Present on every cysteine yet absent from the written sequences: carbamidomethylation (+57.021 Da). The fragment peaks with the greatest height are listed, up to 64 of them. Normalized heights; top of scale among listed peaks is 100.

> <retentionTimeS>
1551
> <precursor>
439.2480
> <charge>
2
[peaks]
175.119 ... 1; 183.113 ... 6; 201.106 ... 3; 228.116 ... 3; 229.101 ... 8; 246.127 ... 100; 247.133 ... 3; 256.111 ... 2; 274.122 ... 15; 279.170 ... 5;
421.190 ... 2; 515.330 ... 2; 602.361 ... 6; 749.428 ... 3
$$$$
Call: GAFSNILR, strong
Molecular formula: C39H64N12O11
Mass error: -0.3 ppm
Matched intensity: 7%
Bonds covered: 4 of 7
Neutral mass: 876.481 Da
Residues the ladder does not order: G1-A2, N5-L7
Explained peaks: 175.119 -> y1, 515.330 -> y4, 602.361 -> y5, 749.428 -> y6

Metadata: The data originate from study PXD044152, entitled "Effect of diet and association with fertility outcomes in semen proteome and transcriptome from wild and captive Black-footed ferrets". The sample was prepared from Mustela nigripes. Sample details: material: semen (pooled by diet group); method: C18 nanoLC 60 min, Orbitrap Exploris 480, data-dependent acquisition. Peptides were produced with trypsin as the protease.